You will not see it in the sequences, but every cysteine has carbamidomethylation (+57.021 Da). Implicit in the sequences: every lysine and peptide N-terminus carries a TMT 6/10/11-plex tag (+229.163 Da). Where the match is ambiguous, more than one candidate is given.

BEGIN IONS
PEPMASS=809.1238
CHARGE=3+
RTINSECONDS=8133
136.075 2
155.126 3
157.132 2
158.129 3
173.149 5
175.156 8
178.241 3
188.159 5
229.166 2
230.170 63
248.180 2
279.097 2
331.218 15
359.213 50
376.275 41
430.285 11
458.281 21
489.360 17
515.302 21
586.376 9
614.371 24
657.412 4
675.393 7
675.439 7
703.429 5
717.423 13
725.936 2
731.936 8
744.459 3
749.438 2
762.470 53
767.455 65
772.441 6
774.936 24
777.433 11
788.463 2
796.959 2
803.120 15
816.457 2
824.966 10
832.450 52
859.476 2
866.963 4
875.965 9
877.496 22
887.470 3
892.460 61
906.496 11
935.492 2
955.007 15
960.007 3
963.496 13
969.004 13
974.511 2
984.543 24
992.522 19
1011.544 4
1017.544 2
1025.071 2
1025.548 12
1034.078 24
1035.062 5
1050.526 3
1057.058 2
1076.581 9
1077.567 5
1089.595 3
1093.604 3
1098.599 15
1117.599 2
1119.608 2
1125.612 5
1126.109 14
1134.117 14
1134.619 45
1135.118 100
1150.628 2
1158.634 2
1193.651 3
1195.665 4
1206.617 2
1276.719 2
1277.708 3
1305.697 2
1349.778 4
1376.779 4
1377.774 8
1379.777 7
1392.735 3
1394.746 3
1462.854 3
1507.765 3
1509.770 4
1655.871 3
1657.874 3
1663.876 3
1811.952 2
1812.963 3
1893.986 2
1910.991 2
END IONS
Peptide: EVGVYDALKDDSWLK (0.99)
Mods: only the fixed ones
Elemental formula: C103[13C]12H180N21[15N]3O32
Precursor mass error: -0.6 ppm
Bond coverage: 14 of 14
Precursor neutral mass: 2424.350 Da
Order not fixed by the main ion series: none
Marked peaks:
  376.275 y1
  489.360 y2
  675.439 y3
  762.470 y4
  877.496 y5
  992.522 y6
  1349.778 y7
  675.393 y7(2+)
  1462.854 y8
  731.936 y8(2+)
  767.455 y9(2+)
  824.966 y10(2+)
  906.496 y11(2+)
  984.543 y13(2+)
  1034.078 y14(2+)
  359.213 b1
  458.281 b2
  515.302 b3
  614.371 b4
  777.433 b5
  892.460 b6
  963.496 b7
  1076.581 b8
  717.423 b9(2+)
  774.936 b10(2+)
  832.450 b11(2+)
  875.965 b12(2+)
  969.004 b13(2+)
  1025.548 b14(2+)
  744.459 y4-18
  974.511 y6-18
  816.457 y10-17(2+)
  1025.071 y14-18(2+)
  866.963 b12-18(2+)
  960.007 b13-18(2+)
  331.218 a1
  430.285 a2
  586.376 a4
  749.438 a5
  803.120 parent-18(3+)
  279.097 int. YD
  657.412 int. DALK
  136.075 imm. Y
  230.170 intact tag

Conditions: The origin of the sample is Felis catus. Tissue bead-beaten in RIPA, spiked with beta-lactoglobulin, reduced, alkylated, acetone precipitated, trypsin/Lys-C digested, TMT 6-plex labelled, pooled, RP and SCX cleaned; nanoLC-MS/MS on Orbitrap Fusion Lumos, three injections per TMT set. Experimental condition: material: kidney medulla. Protein digestion was performed with trypsin. Spectra were acquired on Orbitrap Fusion Lumos.